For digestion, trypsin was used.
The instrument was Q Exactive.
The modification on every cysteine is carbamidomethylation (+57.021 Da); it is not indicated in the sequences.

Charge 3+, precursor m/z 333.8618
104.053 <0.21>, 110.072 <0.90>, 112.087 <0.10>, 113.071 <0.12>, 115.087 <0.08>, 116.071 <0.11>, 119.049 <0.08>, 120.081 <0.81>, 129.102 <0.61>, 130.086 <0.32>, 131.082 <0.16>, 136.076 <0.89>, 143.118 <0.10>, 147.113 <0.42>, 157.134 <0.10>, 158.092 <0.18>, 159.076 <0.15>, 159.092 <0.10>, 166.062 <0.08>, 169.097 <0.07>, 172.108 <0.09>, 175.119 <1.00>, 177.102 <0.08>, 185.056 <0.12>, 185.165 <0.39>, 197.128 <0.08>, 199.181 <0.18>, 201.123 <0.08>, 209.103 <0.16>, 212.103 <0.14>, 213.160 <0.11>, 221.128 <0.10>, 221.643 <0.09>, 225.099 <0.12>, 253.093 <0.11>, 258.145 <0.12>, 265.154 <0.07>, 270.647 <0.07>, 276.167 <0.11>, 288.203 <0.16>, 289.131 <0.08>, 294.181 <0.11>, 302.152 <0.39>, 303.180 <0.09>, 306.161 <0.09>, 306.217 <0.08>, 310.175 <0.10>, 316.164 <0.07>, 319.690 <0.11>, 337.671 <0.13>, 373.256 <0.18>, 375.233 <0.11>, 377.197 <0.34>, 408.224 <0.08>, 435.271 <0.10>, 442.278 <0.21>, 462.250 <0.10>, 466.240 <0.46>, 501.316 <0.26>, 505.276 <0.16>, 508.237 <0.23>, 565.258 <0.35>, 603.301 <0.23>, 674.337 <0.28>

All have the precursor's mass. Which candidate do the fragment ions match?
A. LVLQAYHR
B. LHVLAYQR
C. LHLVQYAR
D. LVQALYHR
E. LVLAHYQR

Candidate E, LVLAHYQR. The b and y ion matches total 4 for A, 3 for B, 1 for C, 2 for D and 8 for E.

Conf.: firm, 99%
Assigned peaks:
175.119 y1
303.180 y2
466.240 y3
603.301 y4
302.152 y4^2+
674.337 y5
337.671 y5^2+
213.160 b2
158.092 y1-NH3
185.165 a2
110.072 Imm-H
112.087 Imm-R-NH3
136.076 Imm-Y